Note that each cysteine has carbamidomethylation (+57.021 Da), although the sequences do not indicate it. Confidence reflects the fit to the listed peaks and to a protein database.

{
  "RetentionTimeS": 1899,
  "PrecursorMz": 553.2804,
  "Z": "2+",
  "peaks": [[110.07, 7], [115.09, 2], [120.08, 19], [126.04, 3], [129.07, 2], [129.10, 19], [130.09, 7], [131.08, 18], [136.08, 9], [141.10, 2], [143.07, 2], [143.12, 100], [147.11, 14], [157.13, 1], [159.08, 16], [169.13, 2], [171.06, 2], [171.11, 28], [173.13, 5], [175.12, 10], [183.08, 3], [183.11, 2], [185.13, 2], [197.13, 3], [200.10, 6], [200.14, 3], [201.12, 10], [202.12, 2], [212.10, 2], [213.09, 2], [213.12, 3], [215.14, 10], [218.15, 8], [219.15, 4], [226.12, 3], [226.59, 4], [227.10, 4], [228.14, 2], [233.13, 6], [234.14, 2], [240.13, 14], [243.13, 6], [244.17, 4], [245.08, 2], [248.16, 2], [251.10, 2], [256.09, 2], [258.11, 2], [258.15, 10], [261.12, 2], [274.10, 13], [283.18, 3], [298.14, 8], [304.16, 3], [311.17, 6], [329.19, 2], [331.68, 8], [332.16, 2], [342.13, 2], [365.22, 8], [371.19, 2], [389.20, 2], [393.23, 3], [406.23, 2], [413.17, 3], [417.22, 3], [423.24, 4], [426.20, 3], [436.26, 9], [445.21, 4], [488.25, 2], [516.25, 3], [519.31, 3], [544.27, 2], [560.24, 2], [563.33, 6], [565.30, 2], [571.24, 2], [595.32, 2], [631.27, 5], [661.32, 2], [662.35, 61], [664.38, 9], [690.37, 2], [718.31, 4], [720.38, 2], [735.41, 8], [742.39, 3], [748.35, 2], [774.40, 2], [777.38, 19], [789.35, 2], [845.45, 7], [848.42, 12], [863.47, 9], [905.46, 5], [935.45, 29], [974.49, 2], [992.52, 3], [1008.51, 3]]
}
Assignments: 120.08 -> Imm-F; 129.10 -> y1-H2O; 130.09 -> y1-NH3; 131.08 -> internal SA-CO; 143.12 -> a2; 147.11 -> y1; 159.08 -> internal SA; 171.11 -> b2; 200.14 -> y2-H2O; 201.12 -> y2-NH3; 213.09 -> internal DP; 218.15 -> y2; 227.10 -> internal PE; 240.13 -> b3-H2O; 256.09 -> internal SAD-H2O; 258.15 -> b3; 274.10 -> internal SAD; 298.14 -> internal PEA; 311.17 -> b4-H2O; 329.19 -> b4; 331.68 -> y6 2+; 342.13 -> internal DPE; 365.22 -> y3; 389.20 -> y7 2+; 413.17 -> internal ADPE; 426.20 -> b5-H2O; 436.26 -> y4; 445.21 -> internal PEAF; 516.25 -> internal PEAFA; 544.27 -> p-H2O 2+; 565.30 -> y5; 662.35 -> y6; 777.38 -> y7; 848.42 -> y8; 935.45 -> y9
Suggested sequence: GLSADPEAFAK
Est. probability: 99%
Could also be: none in contention
Modified residues: none | Formula: C49H76N12O17 | Monoisotopic mass: 1104.5451 Da | Precursor error: +1.0 ppm | Intensity explained: 68% | Backbone bonds with an ion: 9 of 10 | Termini: one end was not made by the enzyme | Stretches of unproven order: G1-L2

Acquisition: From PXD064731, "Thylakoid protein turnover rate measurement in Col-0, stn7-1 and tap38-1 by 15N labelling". The sample analysed here came from Arabidopsis thaliana. Sample conditions: strain: Col-0; genotype: wild type; treatment: 15N metabolic labelling. Protein digestion was performed with trypsin. Acquired on Orbitrap Exploris 240 with HCD.